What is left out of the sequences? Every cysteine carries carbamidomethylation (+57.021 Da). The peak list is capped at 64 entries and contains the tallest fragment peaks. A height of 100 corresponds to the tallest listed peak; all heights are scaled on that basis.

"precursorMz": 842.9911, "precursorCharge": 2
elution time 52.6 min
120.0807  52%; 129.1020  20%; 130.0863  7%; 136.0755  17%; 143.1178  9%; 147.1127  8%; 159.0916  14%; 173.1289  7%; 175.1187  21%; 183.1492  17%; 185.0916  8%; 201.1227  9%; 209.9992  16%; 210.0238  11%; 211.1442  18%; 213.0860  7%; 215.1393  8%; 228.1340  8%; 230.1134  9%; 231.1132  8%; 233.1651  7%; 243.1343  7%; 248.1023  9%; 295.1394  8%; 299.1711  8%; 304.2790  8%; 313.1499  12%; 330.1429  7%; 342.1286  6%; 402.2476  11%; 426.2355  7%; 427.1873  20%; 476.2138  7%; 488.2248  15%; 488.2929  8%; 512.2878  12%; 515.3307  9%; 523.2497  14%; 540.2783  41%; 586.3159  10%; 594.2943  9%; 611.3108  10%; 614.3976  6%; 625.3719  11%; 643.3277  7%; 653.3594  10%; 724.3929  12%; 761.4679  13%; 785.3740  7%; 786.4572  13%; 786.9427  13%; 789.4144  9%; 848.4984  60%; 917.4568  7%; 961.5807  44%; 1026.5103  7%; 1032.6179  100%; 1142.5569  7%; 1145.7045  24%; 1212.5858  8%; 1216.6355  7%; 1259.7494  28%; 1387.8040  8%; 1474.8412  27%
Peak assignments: 175.1187 (y1) | 402.2476 (y4) | 515.3307 (y5) | 614.3976 (y6) | 761.4679 (y7) | 848.4984 (y8) | 961.5807 (y9) | 1032.6179 (y10) | 1145.7045 (y11) | 1259.7494 (y12) | 1387.8040 (y13) | 1474.8412 (y14) | 786.4572 (y15 2+) | 211.1442 (b2) | 426.2355 (b4) | 540.2783 (b5) | 653.3594 (b6) | 724.3929 (b7) | 523.2497 (b5-NH3) | 183.1492 (a2) | 173.1289 (internal IS-CO) | 185.0916 (internal PS) | 201.1227 (internal IS) | 228.1340 (internal NI) | 295.1394 (internal PSQ-H2O) | 299.1711 (internal NIA) | 313.1499 (internal PSQ) | 330.1429 (internal SQN) | 611.3108 (internal PSQNIA) | 120.0807 (Imm-F)
Sequence: IPSQNIAISFVLGGIR 99%
Elemental formula: C77H129N21O21
Mass error: +0.3 ppm
Bond coverage: 13 of 15
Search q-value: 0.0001
Organism: Toxoplasma gondii
Observed mass: 1683.968 Da
Order not fixed by the main ion series: G13-I15

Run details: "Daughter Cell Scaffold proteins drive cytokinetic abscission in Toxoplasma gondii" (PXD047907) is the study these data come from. The sample comes from Toxoplasma gondii GT1. Tachyzoite lysates immunoprecipitated with anti-HA (Protein A beads); inputs urea/trypsin digested, IPs digested with iST kit (Trypsin/LysC); nanoLC C18 90 min gradient on Q Exactive HF, DDA top20 HCD. Conditions of this sample: material: tachyzoites. enzyme=trypsin.